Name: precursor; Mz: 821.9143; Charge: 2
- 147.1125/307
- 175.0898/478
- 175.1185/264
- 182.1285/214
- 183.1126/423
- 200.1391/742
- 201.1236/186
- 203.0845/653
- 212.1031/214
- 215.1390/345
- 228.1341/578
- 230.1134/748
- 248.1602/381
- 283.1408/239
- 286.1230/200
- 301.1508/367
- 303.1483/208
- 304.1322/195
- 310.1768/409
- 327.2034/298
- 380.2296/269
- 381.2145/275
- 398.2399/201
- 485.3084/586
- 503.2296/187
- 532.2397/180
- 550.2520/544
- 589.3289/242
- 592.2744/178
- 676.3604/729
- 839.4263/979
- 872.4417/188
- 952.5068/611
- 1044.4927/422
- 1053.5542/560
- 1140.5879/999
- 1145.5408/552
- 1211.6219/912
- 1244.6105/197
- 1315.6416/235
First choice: MATQASTLYSNNITK
Assignment confidence: 99%
Lower-ranked matches: -
Modified residues: none
Chemical formula: C69H115N19O25S
Error: +6.6 ppm
Intensity explained: 65%
Bond coverage: 11 of 14
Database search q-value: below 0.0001
Taxon: Zalophus californianus
Neutral mass: 1641.814 Da
Residues whose order the peaks leave open: M1-A2, N11-I13
Assigned peaks: 147.11 y1 | 175.09 a2 | 200.14 internal NI-CO | 203.08 b2 | 212.10 internal TQ-H2O | 215.14 internal TL | 228.13 internal NI | 230.11 internal TQ | 248.16 y2 | 283.14 internal ATQ-H2O | 286.12 b3-H2O | 301.15 internal ATQ | 304.13 b3 | 503.23 b5 | 589.33 y5 | 676.36 y6 | 839.43 y7 | 952.51 y8 | 1053.55 y9 | 1140.59 y10 | 1211.62 y11

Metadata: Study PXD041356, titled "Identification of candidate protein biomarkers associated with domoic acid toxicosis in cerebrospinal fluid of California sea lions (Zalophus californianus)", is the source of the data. Source organism: Zalophus californianus. Experimental condition: material: cerebrospinal fluid; setting: stranded animals in rehabilitation, collected post-mortem. enzyme=trypsin. Tandem mass spectra were obtained on Orbitrap Fusion Lumos.